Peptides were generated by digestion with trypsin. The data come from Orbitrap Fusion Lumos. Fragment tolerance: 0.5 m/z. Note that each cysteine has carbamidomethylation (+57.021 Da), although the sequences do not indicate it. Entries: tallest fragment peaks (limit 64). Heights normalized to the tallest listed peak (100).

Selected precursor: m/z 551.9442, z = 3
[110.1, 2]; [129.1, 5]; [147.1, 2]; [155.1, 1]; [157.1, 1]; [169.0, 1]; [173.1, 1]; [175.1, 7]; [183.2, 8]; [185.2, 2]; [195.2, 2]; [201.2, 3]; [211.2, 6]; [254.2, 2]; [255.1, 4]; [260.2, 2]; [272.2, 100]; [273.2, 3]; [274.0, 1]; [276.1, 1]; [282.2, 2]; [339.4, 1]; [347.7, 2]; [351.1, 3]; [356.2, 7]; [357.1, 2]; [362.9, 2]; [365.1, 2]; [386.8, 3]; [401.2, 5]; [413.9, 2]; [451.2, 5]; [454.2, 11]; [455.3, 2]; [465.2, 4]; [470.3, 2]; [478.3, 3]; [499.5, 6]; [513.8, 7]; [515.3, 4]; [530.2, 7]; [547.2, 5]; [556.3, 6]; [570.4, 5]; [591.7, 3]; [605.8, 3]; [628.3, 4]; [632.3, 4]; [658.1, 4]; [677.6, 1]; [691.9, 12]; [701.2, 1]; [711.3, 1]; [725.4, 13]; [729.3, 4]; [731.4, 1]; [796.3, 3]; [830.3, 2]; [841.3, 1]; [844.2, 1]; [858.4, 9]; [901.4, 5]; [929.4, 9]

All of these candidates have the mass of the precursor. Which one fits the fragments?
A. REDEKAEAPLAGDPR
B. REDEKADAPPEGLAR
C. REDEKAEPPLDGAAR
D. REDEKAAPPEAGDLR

The answer is REDEKAEAPLAGDPR, option A. Matching b and y ions: 21 for A, 9 for B, 10 for C and 7 for D.

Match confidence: very strong, 99%
Matched peaks:
- y2, 272.2
- y7, 725.4
- b13²⁺, 691.9
- y9-H2O²⁺, 454.2
- b8, 929.4
- b7, 858.4
- b9²⁺, 513.8
- y1, 175.1
- b4, 530.2
- b3, 401.2
- b10²⁺, 570.4
- a1, 129.1
- b6, 729.3
- b8²⁺, 465.2
- y5, 515.3
- y6, 628.3
- y2-NH3, 255.1
- b11²⁺, 605.8
- b3²⁺, 201.2